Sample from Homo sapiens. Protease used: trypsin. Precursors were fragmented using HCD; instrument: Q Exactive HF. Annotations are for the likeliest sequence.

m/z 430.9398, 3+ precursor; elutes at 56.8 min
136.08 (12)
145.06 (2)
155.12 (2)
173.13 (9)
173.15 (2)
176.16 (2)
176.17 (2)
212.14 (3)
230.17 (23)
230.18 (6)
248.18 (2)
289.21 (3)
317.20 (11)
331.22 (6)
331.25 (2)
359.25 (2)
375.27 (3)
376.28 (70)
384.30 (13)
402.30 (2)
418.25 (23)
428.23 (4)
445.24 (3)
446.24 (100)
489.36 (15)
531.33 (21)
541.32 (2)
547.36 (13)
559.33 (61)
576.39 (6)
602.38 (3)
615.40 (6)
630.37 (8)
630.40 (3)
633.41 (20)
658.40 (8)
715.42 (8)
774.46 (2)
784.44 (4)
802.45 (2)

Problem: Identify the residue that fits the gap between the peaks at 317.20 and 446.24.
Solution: Subtraction gives 129.04, which matches the residue mass of glutamate (E) (129.04).

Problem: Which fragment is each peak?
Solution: 376.28 -> y1 +K(+229.16), 489.36 -> y2 +I, 576.39 -> y3 +S, 633.41 -> y4 +G, 317.20 -> b1 +(+229.16)-S, 446.24 -> b2 +E, 559.33 -> b3 +I, 658.40 -> b4 +V, 715.42 -> b5 +G, 802.45 -> b6 +S, 359.25 -> y1-NH3, 615.40 -> y4-H2O, 428.23 -> b2-H2O, 541.32 -> b3-H2O, 784.44 -> b6-H2O, 289.21 -> a1, 418.25 -> a2, 531.33 -> a3, 630.40 -> a4, 774.46 -> a6, 145.06 -> internal GS, 230.17 -> tag ion

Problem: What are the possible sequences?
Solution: (+229.16)-SEIVGSIK(+229.16)
Confidence: very strong
Other possibilities: none close